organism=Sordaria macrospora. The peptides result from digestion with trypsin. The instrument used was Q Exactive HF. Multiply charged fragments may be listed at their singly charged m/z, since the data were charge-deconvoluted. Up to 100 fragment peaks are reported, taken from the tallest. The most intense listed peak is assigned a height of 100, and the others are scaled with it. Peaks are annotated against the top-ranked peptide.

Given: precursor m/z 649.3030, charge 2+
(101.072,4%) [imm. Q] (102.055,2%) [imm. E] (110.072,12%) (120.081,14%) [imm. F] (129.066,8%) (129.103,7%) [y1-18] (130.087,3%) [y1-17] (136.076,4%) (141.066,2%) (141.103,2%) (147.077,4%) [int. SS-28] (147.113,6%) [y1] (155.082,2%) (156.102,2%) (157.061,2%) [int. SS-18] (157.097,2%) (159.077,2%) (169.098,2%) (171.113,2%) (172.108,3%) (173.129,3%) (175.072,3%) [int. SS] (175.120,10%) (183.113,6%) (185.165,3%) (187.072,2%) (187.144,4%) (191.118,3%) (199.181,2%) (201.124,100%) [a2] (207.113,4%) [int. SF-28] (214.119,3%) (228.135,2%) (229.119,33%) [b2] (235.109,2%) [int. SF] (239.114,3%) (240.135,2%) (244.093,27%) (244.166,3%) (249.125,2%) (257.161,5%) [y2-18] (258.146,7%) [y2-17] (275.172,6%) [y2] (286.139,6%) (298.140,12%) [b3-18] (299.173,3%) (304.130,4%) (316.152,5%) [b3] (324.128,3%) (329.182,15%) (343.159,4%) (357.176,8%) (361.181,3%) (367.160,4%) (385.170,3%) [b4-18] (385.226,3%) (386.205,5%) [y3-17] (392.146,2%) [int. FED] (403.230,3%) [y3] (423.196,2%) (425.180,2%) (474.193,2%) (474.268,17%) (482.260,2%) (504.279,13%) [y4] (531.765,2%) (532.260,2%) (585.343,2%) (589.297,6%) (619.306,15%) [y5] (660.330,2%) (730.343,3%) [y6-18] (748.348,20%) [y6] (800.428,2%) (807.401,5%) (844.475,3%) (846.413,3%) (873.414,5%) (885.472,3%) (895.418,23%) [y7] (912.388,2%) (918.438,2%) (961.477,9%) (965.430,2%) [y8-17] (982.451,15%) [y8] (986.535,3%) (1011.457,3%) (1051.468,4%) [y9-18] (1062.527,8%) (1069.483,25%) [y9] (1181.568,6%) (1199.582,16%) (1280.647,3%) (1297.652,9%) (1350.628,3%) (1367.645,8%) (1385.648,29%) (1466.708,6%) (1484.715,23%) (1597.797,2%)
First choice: DLSSFEDTQQK
Match confidence: 0.99
PTMs: none | Elemental formula: C54H84N14O23 | Monoisotopic mass: 1296.5834 Da | Precursor mass error: +6.2 ppm | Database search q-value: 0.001 | Protein match: CUE domain-containing protein (SMACR_05896, A0A8S8ZTY3) | Protein positions: 327-337 | Precursor neutral mass: 1296.591 Da | Order taken from the database: D1-L2